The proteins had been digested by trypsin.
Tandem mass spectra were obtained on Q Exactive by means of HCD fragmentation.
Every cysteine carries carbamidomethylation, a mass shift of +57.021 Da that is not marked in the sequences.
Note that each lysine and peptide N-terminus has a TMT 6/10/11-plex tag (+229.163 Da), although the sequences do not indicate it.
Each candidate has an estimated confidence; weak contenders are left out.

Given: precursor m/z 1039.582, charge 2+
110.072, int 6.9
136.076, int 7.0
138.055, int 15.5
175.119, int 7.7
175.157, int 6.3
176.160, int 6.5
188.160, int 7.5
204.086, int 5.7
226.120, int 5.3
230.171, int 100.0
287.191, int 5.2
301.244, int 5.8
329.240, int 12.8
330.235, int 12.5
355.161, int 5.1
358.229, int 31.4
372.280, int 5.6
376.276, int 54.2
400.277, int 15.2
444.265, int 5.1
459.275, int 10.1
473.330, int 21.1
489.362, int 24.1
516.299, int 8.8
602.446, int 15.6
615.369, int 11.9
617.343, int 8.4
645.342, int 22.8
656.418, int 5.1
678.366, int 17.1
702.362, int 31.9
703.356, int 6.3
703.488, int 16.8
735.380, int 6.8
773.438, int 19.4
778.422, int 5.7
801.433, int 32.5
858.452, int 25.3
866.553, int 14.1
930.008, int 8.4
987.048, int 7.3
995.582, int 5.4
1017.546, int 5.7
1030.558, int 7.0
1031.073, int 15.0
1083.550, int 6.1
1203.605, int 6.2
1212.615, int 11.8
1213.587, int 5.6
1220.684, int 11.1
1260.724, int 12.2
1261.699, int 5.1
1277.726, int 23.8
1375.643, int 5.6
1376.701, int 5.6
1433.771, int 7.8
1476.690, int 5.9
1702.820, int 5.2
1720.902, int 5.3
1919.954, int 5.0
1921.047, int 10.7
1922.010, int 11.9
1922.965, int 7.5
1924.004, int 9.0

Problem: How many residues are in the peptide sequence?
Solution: Length: 15 residues.

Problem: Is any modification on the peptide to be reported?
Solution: No, none.

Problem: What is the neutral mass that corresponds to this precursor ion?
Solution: Applying (m/z − 1.00728) × 2 yields 2077.149 Da.

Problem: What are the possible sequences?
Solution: QTGEGVGPQEYTLLK (prob. 99%)

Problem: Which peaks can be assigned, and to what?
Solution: {"y1": 376.28, "y2": 489.36, "y3": 602.45, "y4": 703.49, "y5": 866.55, "y6": 995.58, "y9": 1277.73, "y14": 1720.90, "b1": 358.23, "b2": 459.28, "b3": 516.30, "b4": 645.34, "b5": 702.36, "b6": 801.43, "b7": 858.45, "b9": 1083.55, "b10": 1212.62, "b11": 1375.64, "b12": 1476.69, "y9-NH3": 1260.72, "a1": 330.24, "a4": 617.34, "a6": 773.44, "parent-H2O^2": 1030.56, "parent-NH3^2": 1031.07, "internal PQ": 226.12, "internal PQE": 355.16, "Y immonium": 136.08, "tag ion": 230.17}